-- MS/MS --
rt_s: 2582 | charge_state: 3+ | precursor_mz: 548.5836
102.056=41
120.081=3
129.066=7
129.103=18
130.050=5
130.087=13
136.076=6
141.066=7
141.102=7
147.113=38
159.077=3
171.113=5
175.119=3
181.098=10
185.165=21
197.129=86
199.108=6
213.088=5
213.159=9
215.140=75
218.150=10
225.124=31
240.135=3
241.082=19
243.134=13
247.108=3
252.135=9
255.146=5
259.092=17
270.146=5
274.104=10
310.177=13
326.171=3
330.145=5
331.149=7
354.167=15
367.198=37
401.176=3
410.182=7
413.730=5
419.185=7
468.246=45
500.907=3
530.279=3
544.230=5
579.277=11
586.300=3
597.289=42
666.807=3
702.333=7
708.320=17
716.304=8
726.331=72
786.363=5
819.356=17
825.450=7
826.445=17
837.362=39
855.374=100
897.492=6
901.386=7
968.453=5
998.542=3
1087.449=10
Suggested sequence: VLTGDAGEDAEC(+57.02)HAAK - 0.90
Molecular formula: C66H106N20O27S
Monoisotopic mass: 1642.7257 Da
Precursor mass error: +2.0 ppm
Cleavages seen: 6 of 15
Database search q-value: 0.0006
Labelled peaks: imm. E (102.056); y1-H2O+ (129.103); y1-NH3+ (130.087); y1+ (147.113); a2+ (185.165); b2+ (213.159); y2+ (218.150); b5-H2O+ (468.246); y10++ (544.230); y14++ (716.304); y7+ (786.363); y8+ (901.386); y10+ (1087.449)

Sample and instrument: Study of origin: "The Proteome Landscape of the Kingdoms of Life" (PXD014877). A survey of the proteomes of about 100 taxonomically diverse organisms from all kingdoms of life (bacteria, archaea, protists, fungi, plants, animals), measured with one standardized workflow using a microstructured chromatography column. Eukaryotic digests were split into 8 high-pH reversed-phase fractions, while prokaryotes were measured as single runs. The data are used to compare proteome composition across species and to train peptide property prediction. Conditions of this sample: organism: Gallus gallus; fraction: high-pH fraction 7. Proteolytic enzyme: trypsin. Setup: Q Exactive, HCD.